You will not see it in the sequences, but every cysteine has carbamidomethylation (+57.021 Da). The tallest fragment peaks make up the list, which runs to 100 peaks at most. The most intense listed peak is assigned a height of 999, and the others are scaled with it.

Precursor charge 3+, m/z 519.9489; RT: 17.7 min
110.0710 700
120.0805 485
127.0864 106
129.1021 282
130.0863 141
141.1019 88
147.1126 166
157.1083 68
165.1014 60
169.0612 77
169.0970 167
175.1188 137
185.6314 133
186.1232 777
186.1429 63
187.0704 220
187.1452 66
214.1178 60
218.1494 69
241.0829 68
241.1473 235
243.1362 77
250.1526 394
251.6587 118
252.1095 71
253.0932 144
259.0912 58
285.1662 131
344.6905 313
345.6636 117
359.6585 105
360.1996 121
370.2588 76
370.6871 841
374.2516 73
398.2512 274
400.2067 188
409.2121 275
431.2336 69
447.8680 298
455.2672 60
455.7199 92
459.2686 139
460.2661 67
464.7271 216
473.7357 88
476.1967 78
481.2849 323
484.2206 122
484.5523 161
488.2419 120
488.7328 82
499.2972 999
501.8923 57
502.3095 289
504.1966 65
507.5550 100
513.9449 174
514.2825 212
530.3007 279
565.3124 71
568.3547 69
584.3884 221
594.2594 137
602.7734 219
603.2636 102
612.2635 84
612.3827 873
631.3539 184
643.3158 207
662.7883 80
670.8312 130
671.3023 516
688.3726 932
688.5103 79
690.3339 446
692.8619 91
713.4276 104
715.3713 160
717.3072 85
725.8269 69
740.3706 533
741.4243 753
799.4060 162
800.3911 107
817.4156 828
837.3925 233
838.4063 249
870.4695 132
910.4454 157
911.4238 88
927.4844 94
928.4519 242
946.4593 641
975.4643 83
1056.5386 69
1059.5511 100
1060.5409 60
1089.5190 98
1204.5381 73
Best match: RQITIEEGEQRAK
Est. probability: 99%
Modifications: none
Formula: C64H112N22O23
Theoretical neutral mass: 1556.8271 Da
Precursor mass error: -1.4 ppm
Intensity explained: 52%
Bond coverage: 11 of 12
Protein match: Ras-related protein Rab-6B (RAB6B, Q9NRW1)
Residues: 134-146
Precursor neutral mass: 1556.825 Da
Peak identities: y1-H2O (129.1021), y1-NH3 (130.0863), y1 (147.1126), int. EG-H2O (169.0612), int. EG (187.0704), y2 (218.1494), int. EE-H2O (241.0829), b4-H2O++ (241.1473), int. IE (243.1362), b4++ (250.1526), y4++ (251.6587), int. EE (259.0912), b2 (285.1662), y6++ (344.6905), a3 (370.2588), y3 (374.2516), b3 (398.2512), y7-H2O++ (400.2067), y7++ (409.2121), y8-H2O++ (464.7271), y8++ (473.7357), b4-H2O (481.2849), b4 (499.2972), y4 (502.3095), prec-H2O+++ (513.9449), prec-H2O+++ iso1 (514.2825), a5 (584.3884), b5 (612.3827), y5 (631.3539), y6 (688.3726), y12-NH3++ (692.8619), a6 (713.4276), b6 (741.4243), y7-H2O (799.4060), y7-NH3 (800.3911), y7 (817.4156), b7 (870.4695), b8 (927.4844), y8-H2O (928.4519), y8 (946.4593), b9 (1056.5386), y9 (1059.5511)
Another precursor seems to contribute: NVHDNHFCAVNAR (3+), giving y1 (175.1188), b2 (214.1178), y3 (360.1996), y4 (459.2686), y5 (530.3007), y6 (690.3339), b6 (717.3072)

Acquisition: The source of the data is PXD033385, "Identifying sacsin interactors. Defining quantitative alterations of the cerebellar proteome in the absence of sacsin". The study covers Homo sapiens and Mus musculus. The proteins were cleaved with trypsin. Fragmented using HCD.